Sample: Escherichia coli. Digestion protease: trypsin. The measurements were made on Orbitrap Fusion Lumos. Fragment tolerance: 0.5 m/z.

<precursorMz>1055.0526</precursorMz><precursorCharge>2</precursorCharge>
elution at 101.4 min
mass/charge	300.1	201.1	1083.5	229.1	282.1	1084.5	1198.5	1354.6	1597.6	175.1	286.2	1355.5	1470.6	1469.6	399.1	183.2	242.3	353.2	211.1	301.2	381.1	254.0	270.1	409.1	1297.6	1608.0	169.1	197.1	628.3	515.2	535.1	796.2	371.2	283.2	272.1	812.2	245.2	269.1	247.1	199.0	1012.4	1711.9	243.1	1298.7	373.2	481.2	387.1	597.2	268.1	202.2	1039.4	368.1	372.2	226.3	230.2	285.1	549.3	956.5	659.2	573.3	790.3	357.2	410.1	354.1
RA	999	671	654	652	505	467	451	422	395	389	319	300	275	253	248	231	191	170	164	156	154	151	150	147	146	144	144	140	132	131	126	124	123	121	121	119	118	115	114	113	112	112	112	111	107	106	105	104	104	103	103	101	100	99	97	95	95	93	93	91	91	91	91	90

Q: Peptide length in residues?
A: Number of residues: 20.

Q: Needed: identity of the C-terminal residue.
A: Arginine, written R.

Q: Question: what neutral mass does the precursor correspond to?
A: 2108.091 Da, obtained as 2 × (m/z − 1.00728).

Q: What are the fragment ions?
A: 175.1 = y1 | 201.1 = a2 | 211.1 = b2-H2O | 229.1 = b2 | 272.1 = a3 | 282.1 = b3-H2O | 285.1 = y2-H2O | 300.1 = b3 | 371.2 = a4 | 381.1 = b4-H2O | 399.1 = b4 | 549.3 = y4 | 1012.4 = y9 | 1083.5 = y10 | 1084.5 = y10 isotope | 1198.5 = y11 | 1297.6 = y12 | 1298.7 = y12 isotope | 1354.6 = y13 | 1355.5 = y13 isotope | 1469.6 = y14 | 1470.6 = y14 isotope | 1597.6 = y15

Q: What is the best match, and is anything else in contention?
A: EVAVIKDGVDAGGSYVFVQR
Certainty: near certain

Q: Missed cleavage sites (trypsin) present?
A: Yes; the enzyme missed 1, after K6.

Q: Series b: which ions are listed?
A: b2, b3 and b4.

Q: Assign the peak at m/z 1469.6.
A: It is y14 at m/z 1469.6: the last 14 residues (DGVDAGGSYVFVQR), charge 1+.

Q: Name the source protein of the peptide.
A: Dye-decolorizing peroxidase YfeX (yfeX, Q8XBI9), residues 156 to 175; number of other genes with the same peptide: 1.